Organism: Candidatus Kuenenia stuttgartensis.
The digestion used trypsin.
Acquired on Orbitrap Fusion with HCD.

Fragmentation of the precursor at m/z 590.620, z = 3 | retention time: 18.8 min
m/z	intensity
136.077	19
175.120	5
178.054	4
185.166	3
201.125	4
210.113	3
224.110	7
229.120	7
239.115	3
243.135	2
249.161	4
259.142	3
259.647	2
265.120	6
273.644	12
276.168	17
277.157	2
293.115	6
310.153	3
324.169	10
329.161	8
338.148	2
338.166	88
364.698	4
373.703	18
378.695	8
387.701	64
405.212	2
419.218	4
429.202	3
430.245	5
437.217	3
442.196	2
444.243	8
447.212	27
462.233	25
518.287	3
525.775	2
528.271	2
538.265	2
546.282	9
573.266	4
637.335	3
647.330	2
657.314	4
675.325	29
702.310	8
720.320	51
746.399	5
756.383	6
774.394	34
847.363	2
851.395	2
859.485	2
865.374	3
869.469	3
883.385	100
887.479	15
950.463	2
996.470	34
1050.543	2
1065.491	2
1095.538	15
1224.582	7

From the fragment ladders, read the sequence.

Precursor m/z = 590.620, charge = 3+, neutral mass = 1768.838 Da.

y series from the C-terminal end, starting value H2O + H+ (19.018):
y1 175.120: +156.102 = R
y2 276.168: +101.048 = T
y3 405.212: +129.044 = E
y4 462.233: +57.021 = G
y6 720.320: +258.087 = a gap consistent with E + E
y7 883.385: +163.065 = Y
y8 996.470: +113.085 = L/I
y9 1095.538: +99.068 = V
y10 1224.582: +129.044 = E
MH+ minus the last y ion: 545.26 = an open gap

For the b series, read from the N-terminus and start from a proton (1.007):
b2 239.115: +238.108 = a gap consistent with H + T
b3 310.153: +71.038 = A
b4 447.212: +137.059 = H
b5 546.282: +99.070 = V
b6 675.325: +129.043 = E
b7 774.394: +99.069 = V
b8 887.479: +113.085 = L/I
b9 1050.543: +163.064 = Y

Reading, N- to C-terminus: [gap 238.108]AHVEVLY[gap 258.087]GETR (unresolved stretches are given as masses). Read L as L or I.

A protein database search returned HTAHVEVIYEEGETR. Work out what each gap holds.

238.108: HT, 238.107 by calculation
258.087: EE, 258.085 by calculation
Calculated mass 1768.838 Da; observed 1768.838 Da.

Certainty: 99%
Fragment matches: y7 = 883.385; b6^2+ = 338.166; b7^2+ = 387.701; y6 = 720.320; y8 = 996.470; b7 = 774.394; b6 = 675.325; b4 = 447.212; y4 = 462.233; imm. Y = 136.077; y2 = 276.168; b8 = 887.479; y9 = 1095.538; b5^2+ = 273.644; b5 = 546.282; b6-H2O^2+ = 329.161; b7-H2O^2+ = 378.695; b8^2+ = 444.243; y6-H2O = 702.310; b4^2+ = 224.110; y10 = 1224.582; internal VE = 229.120; internal YE-CO = 265.120; internal YE = 293.115; b7-H2O = 756.383; a7 = 746.399; y1 = 175.120; b6-H2O = 657.314; internal IY-CO = 249.161; a4 = 419.218; y5-H2O = 573.266; internal VE-CO = 201.125; b3 = 310.153; a5 = 518.287; b2 = 239.115; b8-H2O = 869.469; b4-H2O = 429.202; y7-H2O = 865.374; y2-NH3 = 259.142; internal AHVE = 437.217; b9 = 1050.543; a6 = 647.330; b5-H2O = 528.271; a8 = 859.485; y7^2+ = 442.196; y3 = 405.212; internal IY = 277.157; b9^2+ = 525.775